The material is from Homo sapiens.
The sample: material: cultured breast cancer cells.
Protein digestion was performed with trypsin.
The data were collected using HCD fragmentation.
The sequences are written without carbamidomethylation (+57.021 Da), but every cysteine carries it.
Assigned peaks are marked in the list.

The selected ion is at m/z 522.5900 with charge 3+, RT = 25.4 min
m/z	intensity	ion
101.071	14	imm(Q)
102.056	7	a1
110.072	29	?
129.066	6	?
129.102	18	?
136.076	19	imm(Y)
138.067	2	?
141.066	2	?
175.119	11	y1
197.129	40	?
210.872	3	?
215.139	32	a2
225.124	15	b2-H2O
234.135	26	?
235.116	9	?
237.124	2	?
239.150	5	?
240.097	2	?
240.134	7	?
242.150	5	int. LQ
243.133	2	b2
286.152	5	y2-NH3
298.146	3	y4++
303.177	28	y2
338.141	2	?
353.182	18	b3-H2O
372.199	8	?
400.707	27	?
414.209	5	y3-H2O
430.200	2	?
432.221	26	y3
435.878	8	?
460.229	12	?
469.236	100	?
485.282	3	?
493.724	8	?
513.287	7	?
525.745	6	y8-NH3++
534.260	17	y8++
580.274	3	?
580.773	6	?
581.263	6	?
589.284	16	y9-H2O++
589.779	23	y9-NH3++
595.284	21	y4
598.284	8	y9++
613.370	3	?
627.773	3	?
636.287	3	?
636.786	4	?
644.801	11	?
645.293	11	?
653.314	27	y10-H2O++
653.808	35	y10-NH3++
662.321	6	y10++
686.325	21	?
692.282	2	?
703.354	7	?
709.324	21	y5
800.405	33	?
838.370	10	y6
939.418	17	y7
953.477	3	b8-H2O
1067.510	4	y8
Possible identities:
1. ELQQKTENYEQR | high, 99%
Molecular formula: C65H104N20O25
Monoisotopic mass: 1564.7481 Da
Mass error: +0.0 ppm
Protein match: TRAF family member-associated NF-kappa-B activator (TANK, Q92844)
Location: 29-40
Species: Homo sapiens
Measured neutral mass: 1564.748 Da
Order not fixed by the main ion series: E1-L2